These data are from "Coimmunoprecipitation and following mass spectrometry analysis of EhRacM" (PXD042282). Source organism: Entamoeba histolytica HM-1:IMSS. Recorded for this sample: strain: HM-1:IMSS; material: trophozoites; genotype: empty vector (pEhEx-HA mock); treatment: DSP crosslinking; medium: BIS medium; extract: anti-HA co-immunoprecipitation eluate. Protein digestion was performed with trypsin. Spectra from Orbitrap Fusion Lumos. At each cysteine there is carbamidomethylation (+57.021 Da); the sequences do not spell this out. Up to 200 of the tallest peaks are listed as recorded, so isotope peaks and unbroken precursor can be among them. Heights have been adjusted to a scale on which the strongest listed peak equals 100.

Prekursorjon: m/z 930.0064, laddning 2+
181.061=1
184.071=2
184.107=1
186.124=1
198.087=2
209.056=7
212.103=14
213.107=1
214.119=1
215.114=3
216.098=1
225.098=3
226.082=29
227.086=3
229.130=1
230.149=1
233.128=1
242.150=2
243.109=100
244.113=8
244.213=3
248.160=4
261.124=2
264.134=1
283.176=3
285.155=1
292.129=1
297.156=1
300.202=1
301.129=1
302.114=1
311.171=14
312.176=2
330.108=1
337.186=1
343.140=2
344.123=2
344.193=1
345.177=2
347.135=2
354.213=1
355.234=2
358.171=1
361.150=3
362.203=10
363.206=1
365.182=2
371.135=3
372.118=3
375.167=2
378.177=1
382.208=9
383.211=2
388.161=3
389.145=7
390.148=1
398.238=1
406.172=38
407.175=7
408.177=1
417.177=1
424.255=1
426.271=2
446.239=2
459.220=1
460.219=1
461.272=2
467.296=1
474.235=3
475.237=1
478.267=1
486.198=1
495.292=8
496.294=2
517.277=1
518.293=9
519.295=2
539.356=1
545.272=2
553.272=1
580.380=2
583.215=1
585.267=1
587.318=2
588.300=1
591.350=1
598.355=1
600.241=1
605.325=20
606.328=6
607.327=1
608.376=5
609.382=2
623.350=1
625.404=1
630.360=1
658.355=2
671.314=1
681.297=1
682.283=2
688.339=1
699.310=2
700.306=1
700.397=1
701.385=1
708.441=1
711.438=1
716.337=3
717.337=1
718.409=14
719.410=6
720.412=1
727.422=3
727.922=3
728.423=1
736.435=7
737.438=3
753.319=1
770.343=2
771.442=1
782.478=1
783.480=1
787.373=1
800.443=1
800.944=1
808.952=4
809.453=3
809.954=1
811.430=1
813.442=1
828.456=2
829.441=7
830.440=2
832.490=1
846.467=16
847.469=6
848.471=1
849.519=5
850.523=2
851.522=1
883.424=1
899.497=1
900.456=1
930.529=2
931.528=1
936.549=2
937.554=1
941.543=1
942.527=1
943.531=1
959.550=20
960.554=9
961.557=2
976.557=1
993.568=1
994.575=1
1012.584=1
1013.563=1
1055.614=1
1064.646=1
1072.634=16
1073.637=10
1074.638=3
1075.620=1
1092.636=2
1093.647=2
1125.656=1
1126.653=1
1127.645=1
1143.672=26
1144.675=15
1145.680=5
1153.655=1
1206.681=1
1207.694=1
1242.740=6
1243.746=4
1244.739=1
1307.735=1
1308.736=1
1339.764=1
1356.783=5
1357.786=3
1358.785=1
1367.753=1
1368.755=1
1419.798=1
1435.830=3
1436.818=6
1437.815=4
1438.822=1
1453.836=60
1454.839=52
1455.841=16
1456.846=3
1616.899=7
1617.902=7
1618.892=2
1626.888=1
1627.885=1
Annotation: 248.160 y2 | 362.203 y3 | 461.272 y4 | 518.293 y5 | 605.325 y6 | 718.409 y7 | 846.467 y8 | 959.550 y9 | 1072.634 y10 | 1143.672 y11 | 1242.740 y12 | 1356.783 y13 | 1453.836 y14 | 727.422 y14^2+ | 1616.899 y15 | 808.952 y15^2+ | 243.109 b2 | 406.172 b3 | 716.337 b6 | 787.373 b7 | 900.456 b8 | 230.149 y2-H2O | 344.193 y3-H2O | 345.177 y3-NH3 | 587.318 y6-H2O | 588.300 y6-NH3 | 700.397 y7-H2O | 701.385 y7-NH3 | 828.456 y8-H2O | 829.441 y8-NH3 | 941.543 y9-H2O | 942.527 y9-NH3 | 1055.614 y10-NH3 | 1125.656 y11-H2O | 1126.653 y11-NH3 | 1339.764 y13-NH3 | 1435.830 y14-H2O | 1436.818 y14-NH3 | 800.443 y15-NH3^2+ | 225.098 b2-H2O | 226.082 b2-NH3 | 388.161 b3-H2O | 389.145 b3-NH3 | 486.198 b4-NH3 | 600.241 b5-NH3 | 699.310 b6-NH3 | 770.343 b7-NH3 | 883.424 b8-NH3 | 215.114 a2 | 378.177 a3 | 688.339 a6 | 184.107 int. PN-CO | 186.124 int. NV-CO | 198.087 int. NT-H2O | 212.103 int. PN | 214.119 int. NV | 216.098 int. NT | 233.128 int. YP-CO | 242.150 int. LQ | 261.124 int. YP | 264.134 int. QY-CO | 285.155 int. NVA | 292.129 int. QY | 311.171 int. PNV | 355.234 int. LLQ | 358.171 int. SGVN | 375.167 int. YPN | 382.208 int. PNVA | 398.238 int. NVAL | 426.271 int. ALLQ | 474.235 int. YPNV | 495.292 int. PNVAL | 608.376 int. PNVALL | 213.107 int. PN isotope | 227.086 b2-NH3 isotope | 244.113 b2 isotope | 312.176 int. PNV isotope | 363.206 y3 isotope | 383.211 int. PNVA isotope | 390.148 b3-NH3 isotope | 407.175 b3 isotope | 408.177 b3 2nd isotope | 475.237 int. YPNV isotope | 496.294 int. PNVAL isotope | 519.295 y5 isotope | 606.328 y6 isotope | 607.327 y6 2nd isotope | 609.382 int. PNVALL isotope | 717.337 b6 isotope | 719.410 y7 isotope | 720.412 y7 2nd isotope | 727.922 y14^2+ isotope | 728.423 y14^2+ 2nd isotope | 800.944 y15-NH3^2+ isotope | 809.453 y15^2+ isotope | 809.954 y15^2+ 2nd isotope | 830.440 y8-NH3 isotope | 847.469 y8 isotope | 848.471 y8 2nd isotope | 943.531 y9-NH3 isotope | 960.554 y9 isotope | 961.557 y9 2nd isotope | 1073.637 y10 isotope | 1074.638 y10 2nd isotope | 1144.675 y11 isotope | 1145.680 y11 2nd isotope | 1243.746 y12 isotope | 1244.739 y12 2nd isotope | 1357.786 y13 isotope | 1358.785 y13 2nd isotope | 1437.815 y14-NH3 isotope | 1438.822 y14-NH3 2nd isotope | 1454.839 y14 isotope | 1455.841 y14 2nd isotope | 1456.846 y14 3rd isotope | 1617.902 y15 isotope
Putative peptide: NQYPNVALLQISGVNTK
Probability: 99%
PTMs: none
Matched intensity: 85%
Protein: 60S ribosomal protein L35a, putative (EHI_014110, B1N4V3)
Organism: Entamoeba histolytica
Measured neutral mass: 1857.998 Da